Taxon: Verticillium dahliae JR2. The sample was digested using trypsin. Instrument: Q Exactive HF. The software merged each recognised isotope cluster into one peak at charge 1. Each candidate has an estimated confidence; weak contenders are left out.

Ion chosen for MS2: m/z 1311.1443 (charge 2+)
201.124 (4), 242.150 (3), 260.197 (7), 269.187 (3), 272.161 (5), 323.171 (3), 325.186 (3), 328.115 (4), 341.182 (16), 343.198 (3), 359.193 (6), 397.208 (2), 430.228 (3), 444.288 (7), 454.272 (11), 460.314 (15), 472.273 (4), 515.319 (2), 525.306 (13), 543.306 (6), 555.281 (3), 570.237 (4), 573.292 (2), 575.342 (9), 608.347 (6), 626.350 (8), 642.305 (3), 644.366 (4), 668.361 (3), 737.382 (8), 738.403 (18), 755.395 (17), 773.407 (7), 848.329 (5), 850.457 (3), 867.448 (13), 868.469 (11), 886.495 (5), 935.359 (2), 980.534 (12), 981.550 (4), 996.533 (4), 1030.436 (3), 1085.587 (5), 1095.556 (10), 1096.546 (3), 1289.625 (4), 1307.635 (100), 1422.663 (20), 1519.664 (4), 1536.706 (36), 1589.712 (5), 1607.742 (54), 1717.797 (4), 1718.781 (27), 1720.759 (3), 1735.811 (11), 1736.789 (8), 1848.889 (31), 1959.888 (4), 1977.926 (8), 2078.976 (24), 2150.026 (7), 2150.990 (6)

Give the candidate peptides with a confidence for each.
* SLTGLATELQANDPDDIEYDSIIK (0.99)

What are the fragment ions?
260.197,y2 +IK
460.314,y4 +SI
575.342,y5 +D
738.403,y6 +Y
867.448,y7 +E
980.534,y8 +I
1095.556,y9 +D
1307.635,y11 +PD
1422.663,y12 +D
1536.706,y13 +N
1607.742,y14 +A
1735.811,y15 +Q
1848.889,y16 +L
1977.926,y17 +E
2078.976,y18 +T
2150.026,y19 +A
201.124,b2 +SL
359.193,b4 +TG
472.273,b5 +L
543.306,b6 +A
644.366,b7 +T
773.407,b8 +E
886.495,b9 +L
1085.587,b11 +QA
1289.625,y11-H2O
1519.664,y13-NH3
1717.797,y15-H2O
1718.781,y15-NH3
341.182,b4-H2O
454.272,b5-H2O
525.306,b6-H2O
626.350,b7-H2O
755.395,b8-H2O
868.469,b9-H2O
996.533,b10-H2O
515.319,a6
242.150,int(LQ)
272.161,int(LTG)
328.115,int(DPD)
343.198,int(TGLA)

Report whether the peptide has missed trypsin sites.
Count: 0.